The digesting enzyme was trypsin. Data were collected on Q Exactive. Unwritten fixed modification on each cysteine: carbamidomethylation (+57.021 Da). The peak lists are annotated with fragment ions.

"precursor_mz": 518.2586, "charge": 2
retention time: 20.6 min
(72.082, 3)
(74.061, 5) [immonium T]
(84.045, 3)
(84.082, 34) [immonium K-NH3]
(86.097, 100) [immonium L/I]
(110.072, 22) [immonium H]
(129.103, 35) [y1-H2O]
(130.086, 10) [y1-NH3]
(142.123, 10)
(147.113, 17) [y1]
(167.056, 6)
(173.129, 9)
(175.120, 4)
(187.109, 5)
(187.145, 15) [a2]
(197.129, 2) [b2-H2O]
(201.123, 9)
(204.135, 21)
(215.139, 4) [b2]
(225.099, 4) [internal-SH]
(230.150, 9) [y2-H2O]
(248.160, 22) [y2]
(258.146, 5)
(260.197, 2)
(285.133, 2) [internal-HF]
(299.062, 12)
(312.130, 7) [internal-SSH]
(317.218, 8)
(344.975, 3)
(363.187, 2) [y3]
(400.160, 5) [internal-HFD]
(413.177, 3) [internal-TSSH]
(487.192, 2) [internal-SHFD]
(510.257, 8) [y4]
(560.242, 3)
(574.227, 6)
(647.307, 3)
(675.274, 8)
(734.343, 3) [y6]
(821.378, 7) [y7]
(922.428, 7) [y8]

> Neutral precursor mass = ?
1034.503 Da, calculated as (m/z − 1.00728) × 2.

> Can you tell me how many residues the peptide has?
Residues: 9.

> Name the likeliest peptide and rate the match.
ITSSHFDTK, 99%

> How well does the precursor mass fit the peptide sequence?
Taking 518.2589 as the calculated m/z, the error equals -0.6 ppm.

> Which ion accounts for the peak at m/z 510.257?
The ion y4 gives the peak at m/z 510.257; it corresponds to the last 4 residues (FDTK), charge 1+.